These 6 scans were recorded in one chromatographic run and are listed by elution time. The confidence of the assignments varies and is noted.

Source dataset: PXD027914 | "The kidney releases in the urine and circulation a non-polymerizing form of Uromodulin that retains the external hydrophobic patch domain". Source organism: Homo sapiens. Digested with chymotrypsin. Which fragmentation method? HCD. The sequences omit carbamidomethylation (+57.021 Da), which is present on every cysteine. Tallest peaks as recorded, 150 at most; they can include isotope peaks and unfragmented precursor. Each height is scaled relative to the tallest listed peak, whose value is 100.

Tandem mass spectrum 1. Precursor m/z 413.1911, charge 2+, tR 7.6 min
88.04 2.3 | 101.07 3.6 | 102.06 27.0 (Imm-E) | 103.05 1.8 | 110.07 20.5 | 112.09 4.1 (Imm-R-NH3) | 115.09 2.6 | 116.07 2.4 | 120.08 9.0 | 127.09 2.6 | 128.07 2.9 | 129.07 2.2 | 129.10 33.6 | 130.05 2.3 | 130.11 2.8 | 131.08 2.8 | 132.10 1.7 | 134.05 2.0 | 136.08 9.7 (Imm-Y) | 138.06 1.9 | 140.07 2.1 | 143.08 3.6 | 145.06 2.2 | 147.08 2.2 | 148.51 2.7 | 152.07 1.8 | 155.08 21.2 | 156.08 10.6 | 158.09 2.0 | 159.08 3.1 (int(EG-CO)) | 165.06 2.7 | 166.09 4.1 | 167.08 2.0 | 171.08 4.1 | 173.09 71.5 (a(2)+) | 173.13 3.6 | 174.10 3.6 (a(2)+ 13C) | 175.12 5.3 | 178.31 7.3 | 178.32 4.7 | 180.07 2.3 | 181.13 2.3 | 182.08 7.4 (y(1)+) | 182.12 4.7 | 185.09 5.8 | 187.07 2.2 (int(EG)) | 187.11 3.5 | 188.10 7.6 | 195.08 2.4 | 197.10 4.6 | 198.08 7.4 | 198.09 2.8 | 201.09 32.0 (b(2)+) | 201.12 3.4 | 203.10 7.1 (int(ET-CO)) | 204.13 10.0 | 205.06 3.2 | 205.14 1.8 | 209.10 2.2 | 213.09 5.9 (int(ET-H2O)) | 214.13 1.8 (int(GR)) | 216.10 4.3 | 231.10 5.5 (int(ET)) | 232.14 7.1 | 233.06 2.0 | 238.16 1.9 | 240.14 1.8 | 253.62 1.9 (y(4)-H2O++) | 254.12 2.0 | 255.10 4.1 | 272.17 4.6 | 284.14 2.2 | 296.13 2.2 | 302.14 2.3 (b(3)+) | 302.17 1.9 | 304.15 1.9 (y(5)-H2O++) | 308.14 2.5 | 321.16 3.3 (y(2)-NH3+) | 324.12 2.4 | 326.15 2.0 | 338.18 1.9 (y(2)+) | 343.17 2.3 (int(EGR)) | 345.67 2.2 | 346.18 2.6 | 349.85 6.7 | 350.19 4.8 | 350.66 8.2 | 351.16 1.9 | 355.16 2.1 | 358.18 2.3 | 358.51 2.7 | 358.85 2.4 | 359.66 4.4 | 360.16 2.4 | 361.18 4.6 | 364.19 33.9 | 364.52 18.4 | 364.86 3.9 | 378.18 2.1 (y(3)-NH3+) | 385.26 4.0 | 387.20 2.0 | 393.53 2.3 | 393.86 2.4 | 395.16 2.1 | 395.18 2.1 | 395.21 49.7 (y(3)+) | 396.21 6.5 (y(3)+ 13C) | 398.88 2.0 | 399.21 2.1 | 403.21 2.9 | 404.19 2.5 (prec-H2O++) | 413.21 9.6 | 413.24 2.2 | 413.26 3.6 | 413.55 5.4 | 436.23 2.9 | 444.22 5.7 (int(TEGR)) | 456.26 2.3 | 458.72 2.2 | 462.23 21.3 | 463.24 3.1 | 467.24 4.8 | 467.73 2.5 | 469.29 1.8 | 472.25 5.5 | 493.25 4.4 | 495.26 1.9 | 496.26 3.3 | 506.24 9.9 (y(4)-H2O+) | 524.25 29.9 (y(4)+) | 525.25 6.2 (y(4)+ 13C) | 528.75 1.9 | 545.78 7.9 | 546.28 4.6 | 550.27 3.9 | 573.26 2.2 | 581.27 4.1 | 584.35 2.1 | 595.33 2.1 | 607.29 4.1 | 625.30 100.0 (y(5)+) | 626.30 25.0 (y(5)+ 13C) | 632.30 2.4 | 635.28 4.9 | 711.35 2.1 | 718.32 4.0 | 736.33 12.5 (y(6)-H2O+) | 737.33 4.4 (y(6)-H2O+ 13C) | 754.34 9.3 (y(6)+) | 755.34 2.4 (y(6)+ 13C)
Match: AETEGRY, 90%
Cleavages seen: 6 of 6

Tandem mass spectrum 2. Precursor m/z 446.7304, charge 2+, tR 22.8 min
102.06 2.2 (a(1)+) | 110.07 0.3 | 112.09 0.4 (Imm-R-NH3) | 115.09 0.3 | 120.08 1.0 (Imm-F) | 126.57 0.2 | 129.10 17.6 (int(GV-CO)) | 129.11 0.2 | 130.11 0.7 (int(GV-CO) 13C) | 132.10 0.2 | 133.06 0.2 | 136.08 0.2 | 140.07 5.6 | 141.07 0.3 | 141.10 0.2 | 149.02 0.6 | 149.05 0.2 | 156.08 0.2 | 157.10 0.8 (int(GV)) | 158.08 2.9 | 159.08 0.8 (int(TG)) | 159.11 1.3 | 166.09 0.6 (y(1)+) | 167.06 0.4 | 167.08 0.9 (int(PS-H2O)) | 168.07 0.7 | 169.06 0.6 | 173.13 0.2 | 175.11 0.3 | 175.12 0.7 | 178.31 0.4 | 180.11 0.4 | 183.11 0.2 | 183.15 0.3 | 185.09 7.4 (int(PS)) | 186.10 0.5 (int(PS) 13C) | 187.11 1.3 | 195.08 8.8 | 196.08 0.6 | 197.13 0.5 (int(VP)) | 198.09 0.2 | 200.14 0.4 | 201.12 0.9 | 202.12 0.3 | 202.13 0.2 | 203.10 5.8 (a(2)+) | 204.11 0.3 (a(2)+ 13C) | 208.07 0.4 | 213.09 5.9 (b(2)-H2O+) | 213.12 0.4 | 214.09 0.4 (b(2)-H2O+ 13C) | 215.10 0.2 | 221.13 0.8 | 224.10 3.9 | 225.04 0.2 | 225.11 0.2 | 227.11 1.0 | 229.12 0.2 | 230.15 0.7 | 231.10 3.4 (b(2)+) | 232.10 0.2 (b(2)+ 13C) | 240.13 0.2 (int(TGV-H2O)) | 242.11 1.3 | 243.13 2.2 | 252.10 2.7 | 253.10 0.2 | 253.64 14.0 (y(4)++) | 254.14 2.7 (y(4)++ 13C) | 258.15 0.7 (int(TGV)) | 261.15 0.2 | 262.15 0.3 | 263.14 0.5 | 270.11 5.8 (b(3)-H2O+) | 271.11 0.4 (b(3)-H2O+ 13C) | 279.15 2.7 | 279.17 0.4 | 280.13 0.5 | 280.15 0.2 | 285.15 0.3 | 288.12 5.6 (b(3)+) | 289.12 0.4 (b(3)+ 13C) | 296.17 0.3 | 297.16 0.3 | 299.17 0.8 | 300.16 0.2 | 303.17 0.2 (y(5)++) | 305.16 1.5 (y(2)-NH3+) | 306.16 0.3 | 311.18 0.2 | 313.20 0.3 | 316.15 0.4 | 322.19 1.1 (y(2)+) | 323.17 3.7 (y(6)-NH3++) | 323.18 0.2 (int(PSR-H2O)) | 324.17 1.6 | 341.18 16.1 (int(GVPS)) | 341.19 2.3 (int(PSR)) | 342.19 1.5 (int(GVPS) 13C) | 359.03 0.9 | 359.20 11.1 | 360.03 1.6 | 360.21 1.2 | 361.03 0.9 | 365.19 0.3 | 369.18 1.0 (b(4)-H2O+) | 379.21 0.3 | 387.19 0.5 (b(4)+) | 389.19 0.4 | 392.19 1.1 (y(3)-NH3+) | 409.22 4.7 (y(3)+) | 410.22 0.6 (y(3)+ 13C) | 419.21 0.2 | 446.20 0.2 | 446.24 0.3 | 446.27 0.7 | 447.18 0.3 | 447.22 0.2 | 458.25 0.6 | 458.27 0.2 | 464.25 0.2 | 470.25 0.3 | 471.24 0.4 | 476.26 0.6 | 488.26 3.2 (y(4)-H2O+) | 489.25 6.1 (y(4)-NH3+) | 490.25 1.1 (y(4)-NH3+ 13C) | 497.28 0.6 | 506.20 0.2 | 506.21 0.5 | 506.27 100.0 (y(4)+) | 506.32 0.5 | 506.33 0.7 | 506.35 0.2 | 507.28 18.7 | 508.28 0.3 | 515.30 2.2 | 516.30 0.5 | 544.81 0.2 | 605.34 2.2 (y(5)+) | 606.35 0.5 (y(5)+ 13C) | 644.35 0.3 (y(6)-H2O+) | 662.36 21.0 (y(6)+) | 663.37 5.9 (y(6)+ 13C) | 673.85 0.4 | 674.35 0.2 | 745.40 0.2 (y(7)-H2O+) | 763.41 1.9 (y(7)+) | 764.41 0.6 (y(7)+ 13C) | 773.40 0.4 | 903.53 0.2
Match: ETGVPSRF, 99%
Cleavages seen: 7 of 7

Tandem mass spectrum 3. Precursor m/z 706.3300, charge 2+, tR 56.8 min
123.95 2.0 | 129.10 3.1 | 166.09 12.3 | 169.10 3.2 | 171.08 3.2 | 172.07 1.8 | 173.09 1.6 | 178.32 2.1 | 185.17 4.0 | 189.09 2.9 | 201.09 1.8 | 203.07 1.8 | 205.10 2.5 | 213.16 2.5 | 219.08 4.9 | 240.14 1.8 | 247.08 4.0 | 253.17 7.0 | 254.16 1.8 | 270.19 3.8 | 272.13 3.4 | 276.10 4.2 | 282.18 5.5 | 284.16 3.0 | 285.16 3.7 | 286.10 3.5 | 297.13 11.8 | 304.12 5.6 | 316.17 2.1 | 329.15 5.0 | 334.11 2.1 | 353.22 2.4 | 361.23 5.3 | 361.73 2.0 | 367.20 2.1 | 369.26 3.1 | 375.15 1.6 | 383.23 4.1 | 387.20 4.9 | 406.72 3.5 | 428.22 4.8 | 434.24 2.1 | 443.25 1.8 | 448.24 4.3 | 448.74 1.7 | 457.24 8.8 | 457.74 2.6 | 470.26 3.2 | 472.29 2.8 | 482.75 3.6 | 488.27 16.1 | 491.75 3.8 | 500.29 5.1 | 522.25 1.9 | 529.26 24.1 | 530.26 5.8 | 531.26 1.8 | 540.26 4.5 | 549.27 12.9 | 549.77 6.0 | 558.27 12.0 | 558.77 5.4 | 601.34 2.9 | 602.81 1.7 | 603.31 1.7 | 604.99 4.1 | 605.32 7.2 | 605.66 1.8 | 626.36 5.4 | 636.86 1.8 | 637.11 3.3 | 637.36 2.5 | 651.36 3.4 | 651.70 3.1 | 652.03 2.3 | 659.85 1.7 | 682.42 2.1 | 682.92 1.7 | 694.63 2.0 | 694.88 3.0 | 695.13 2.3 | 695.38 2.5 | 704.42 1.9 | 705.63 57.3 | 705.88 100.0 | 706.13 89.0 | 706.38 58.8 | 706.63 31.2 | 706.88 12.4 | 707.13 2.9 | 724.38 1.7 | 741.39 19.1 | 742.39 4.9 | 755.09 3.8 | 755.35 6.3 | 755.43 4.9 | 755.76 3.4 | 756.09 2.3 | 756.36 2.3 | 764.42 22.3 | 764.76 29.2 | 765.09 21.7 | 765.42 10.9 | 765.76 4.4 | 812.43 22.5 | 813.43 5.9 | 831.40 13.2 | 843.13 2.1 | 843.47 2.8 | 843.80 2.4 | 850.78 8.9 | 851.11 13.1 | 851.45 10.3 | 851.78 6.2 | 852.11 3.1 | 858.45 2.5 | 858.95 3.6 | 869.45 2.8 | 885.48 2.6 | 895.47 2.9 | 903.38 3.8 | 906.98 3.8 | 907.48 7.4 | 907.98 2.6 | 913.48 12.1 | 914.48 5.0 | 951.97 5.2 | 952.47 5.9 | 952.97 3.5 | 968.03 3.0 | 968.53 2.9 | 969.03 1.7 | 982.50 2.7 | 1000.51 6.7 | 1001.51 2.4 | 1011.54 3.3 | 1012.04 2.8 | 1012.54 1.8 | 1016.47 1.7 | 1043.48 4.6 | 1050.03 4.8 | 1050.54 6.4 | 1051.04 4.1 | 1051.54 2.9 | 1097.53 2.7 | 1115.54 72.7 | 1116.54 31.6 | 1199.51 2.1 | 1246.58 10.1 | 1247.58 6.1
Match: unassigned

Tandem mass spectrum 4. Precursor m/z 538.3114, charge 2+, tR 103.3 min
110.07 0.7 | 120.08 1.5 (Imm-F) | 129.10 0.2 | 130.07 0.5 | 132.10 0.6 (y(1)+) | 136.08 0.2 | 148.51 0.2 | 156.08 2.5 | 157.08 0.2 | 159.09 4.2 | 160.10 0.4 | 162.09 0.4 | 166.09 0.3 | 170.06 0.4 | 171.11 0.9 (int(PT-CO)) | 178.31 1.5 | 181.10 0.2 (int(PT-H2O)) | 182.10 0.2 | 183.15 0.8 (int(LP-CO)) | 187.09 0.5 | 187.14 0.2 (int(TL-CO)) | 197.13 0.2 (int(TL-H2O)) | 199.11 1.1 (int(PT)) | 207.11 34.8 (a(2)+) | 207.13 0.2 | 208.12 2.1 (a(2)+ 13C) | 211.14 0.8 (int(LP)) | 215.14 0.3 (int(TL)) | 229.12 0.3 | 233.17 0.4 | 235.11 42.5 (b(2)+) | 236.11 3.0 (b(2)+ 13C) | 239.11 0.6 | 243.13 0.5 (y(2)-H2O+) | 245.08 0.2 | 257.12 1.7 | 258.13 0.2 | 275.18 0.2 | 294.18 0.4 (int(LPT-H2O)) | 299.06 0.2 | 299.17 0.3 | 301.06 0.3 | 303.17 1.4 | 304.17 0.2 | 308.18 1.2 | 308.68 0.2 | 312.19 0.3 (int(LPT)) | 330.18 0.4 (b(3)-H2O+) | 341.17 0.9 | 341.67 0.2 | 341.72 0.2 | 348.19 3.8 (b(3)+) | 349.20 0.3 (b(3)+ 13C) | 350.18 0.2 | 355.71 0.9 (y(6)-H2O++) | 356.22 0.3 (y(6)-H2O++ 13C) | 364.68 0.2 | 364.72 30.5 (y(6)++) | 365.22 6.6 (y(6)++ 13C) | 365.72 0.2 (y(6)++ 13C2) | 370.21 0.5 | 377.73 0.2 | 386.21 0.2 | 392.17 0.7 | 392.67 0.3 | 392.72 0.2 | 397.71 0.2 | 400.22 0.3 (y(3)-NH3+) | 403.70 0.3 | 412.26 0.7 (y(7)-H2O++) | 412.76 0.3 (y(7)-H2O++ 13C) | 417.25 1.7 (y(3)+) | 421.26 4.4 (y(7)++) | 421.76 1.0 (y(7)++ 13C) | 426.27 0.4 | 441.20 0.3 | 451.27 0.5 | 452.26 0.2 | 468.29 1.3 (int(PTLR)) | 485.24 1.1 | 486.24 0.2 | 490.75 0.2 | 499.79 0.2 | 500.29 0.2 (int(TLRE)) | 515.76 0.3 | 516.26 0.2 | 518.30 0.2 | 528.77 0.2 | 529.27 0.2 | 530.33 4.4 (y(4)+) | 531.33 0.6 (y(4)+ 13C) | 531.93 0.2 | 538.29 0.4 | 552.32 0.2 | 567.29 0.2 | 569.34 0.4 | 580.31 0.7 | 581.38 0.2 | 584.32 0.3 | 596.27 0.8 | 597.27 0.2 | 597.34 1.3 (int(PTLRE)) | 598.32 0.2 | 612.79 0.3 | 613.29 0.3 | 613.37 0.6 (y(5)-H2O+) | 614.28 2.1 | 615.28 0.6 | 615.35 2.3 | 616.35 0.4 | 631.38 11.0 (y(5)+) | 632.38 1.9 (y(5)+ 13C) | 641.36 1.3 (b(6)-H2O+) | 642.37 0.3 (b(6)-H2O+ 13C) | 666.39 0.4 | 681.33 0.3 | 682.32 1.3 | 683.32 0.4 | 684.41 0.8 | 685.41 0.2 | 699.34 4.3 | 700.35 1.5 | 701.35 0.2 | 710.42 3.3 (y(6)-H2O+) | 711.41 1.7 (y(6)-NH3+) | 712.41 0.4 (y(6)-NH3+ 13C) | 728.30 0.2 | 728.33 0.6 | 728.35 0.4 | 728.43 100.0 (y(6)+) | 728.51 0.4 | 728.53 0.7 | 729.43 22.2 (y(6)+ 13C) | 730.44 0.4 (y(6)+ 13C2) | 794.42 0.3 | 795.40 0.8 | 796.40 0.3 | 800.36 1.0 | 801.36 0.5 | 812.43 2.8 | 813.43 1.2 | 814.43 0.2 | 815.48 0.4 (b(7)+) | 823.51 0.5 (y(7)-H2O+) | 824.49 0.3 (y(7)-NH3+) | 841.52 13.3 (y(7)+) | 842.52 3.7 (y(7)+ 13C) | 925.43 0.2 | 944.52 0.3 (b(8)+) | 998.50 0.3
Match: SFLPTLREL, 98%
Cleavages seen: 7 of 8

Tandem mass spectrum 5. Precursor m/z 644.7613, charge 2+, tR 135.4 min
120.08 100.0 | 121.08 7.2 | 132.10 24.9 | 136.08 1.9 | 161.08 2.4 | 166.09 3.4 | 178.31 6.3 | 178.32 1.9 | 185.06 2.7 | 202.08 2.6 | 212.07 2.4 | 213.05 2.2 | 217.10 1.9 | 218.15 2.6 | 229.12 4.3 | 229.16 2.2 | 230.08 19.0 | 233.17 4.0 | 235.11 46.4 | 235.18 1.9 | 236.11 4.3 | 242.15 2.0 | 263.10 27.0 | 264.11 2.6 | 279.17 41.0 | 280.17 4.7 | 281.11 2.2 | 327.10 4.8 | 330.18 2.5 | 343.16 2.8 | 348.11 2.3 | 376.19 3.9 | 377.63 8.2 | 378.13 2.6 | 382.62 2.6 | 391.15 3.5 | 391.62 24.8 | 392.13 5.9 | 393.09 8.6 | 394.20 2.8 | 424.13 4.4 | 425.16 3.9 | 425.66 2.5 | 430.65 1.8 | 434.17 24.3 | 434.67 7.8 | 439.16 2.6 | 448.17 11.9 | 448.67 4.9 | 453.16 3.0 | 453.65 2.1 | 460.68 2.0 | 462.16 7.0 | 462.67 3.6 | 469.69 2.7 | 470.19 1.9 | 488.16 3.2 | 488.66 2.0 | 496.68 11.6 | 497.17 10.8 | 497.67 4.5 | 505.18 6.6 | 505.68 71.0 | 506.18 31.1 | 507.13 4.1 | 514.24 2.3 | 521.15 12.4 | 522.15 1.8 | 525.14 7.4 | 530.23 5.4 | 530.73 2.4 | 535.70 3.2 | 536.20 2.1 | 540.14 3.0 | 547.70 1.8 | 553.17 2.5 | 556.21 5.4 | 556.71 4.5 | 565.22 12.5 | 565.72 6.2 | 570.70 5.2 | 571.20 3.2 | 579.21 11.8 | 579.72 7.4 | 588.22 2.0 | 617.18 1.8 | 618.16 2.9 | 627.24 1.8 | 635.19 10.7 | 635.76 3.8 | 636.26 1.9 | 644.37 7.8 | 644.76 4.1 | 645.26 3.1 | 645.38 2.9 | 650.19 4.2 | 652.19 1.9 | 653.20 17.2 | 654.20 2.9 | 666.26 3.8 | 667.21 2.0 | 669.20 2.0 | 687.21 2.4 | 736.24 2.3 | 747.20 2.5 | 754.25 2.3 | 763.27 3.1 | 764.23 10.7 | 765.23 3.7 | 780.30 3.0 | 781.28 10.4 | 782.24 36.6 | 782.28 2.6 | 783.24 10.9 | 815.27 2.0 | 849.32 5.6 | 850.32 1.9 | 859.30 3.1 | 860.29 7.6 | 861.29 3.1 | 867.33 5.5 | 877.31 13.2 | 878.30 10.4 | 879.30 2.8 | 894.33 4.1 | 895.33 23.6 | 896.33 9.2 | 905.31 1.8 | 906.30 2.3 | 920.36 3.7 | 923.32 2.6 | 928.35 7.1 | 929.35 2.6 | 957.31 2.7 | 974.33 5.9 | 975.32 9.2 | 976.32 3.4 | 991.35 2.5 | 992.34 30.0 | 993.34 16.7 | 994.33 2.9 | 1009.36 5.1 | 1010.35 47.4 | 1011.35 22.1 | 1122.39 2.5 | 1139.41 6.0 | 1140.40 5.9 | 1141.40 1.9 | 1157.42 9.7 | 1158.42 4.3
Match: not identified

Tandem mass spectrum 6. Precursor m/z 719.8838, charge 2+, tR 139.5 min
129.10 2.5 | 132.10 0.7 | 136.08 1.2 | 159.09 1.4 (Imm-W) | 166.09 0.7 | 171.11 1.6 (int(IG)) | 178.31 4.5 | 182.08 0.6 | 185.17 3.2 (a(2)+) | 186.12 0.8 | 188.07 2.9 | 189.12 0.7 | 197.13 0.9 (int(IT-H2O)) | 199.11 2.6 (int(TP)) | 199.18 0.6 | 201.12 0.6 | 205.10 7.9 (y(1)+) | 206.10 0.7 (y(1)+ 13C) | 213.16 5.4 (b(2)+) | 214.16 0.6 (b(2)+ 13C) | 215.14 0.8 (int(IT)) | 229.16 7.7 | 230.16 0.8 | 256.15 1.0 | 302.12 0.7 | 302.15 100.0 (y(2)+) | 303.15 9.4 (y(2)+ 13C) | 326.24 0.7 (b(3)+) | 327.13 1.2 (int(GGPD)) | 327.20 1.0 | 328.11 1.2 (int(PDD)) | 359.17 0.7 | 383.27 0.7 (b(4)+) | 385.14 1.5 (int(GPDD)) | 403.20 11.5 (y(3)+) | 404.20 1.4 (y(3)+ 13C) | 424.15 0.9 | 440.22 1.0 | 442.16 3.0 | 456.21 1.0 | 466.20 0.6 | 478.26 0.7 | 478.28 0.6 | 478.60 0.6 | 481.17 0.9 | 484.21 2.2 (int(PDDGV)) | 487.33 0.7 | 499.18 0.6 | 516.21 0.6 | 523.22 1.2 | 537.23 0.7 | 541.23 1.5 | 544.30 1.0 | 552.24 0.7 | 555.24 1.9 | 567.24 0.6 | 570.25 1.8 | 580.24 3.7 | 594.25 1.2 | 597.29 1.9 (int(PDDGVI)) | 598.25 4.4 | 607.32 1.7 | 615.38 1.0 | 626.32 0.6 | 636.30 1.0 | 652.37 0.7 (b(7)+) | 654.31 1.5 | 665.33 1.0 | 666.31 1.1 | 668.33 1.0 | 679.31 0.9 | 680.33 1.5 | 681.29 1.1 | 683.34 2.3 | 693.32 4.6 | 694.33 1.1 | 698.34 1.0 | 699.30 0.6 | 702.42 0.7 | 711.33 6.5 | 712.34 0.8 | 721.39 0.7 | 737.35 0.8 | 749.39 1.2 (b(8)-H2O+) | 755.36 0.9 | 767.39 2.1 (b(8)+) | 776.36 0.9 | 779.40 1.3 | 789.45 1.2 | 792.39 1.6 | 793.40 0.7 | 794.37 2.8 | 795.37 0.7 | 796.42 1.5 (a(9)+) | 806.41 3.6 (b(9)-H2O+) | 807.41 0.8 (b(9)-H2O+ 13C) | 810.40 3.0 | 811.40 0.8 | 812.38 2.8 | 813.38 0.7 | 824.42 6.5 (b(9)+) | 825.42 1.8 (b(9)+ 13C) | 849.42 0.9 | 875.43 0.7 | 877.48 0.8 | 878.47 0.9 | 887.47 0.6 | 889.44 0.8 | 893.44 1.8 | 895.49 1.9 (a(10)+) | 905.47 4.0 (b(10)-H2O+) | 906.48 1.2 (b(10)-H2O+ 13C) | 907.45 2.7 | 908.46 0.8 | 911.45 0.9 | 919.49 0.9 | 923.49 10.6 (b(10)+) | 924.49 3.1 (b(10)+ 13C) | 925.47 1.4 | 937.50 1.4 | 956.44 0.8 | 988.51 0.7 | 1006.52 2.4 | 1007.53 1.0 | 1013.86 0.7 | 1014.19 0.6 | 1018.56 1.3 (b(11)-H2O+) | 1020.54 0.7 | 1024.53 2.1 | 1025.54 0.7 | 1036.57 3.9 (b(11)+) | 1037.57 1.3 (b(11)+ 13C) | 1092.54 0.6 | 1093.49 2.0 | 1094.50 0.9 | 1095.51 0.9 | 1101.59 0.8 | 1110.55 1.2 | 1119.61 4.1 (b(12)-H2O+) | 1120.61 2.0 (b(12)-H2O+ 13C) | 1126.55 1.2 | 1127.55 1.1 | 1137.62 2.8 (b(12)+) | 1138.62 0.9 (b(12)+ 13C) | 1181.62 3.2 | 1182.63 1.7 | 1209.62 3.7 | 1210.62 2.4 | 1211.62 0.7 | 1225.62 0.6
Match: VLIGGPDDGVITPW, 99%
Cleavages seen: 10 of 13